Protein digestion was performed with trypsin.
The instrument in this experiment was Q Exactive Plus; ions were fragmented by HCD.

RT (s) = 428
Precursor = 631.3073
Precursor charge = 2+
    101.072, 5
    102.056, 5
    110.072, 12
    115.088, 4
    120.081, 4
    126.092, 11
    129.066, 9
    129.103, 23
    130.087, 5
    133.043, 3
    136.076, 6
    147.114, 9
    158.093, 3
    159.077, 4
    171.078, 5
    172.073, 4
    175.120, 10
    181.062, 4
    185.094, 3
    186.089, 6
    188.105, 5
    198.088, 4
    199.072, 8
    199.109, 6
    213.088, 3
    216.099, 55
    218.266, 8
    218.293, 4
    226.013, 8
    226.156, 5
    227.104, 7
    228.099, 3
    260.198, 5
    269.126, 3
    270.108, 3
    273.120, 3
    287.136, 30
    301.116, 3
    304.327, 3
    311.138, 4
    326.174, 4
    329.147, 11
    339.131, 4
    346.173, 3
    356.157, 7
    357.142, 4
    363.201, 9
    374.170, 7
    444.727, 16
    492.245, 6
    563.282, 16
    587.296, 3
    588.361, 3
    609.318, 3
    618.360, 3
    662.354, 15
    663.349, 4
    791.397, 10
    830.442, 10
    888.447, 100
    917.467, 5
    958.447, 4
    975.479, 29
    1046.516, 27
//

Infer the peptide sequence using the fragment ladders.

Converting the precursor at m/z 631.3073 (2+) to neutral mass gives 1260.600 Da.

y series, C-terminal end first, starting from the mass of water plus a proton (19.018):
y1 175.120: +156.102 = R
y3 363.201: +188.081 = a mass that would fit G + M, or S + T
y4 492.245: +129.044 = E
y5 563.282: +71.037 = A
y6 662.354: +99.072 = V
y7 791.397: +129.043 = E
y8 888.447: +97.050 = P
y9 975.479: +87.032 = S
y10 1046.516: +71.037 = A
Beyond the last y ion, up to the whole peptide (MH+): 215.09 = a mass that would fit N + T, or Q + S

b ladder, read from the N-terminal end, beginning with a proton (1.007):
b2 216.099: +215.092 = a mass that would fit N + T, or Q + S
b3 287.136: +71.037 = A
b4 374.170: +87.034 = S

Reading, N- to C-terminus: [215.092]ASPEVAE[188.081]R (unresolved stretches are given as masses).

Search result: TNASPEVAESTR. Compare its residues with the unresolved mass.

215.092: TN, 215.091 by calculation
188.081: ST, 188.080 by calculation
The whole peptide comes to 1260.595 Da, against 1260.600 measured.

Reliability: 99%
Ion assignments: 102.056 (imm E) | 158.093 (y1-NH3) | 159.077 (int AS) | 175.120 (y1) | 185.094 (int SP) | 186.089 (int NA) | 188.105 (a2) | 198.088 (b2-H2O) | 199.072 (b2-NH3) | 199.109 (int PE-CO) | 216.099 (b2) | 227.104 (int PE) | 269.126 (b3-H2O) | 270.108 (b3-NH3) | 273.120 (int NAS) | 287.136 (b3) | 326.174 (int PEV) | 346.173 (y3-NH3) | 356.157 (b4-H2O) | 357.142 (b4-NH3) | 363.201 (y3) | 374.170 (b4) | 444.727 (y8 2+) | 492.245 (y4) | 563.282 (y5) | 662.354 (y6) | 663.349 (y6 iso1) | 791.397 (y7) | 888.447 (y8) | 958.447 (y9-NH3) | 975.479 (y9) | 1046.516 (y10)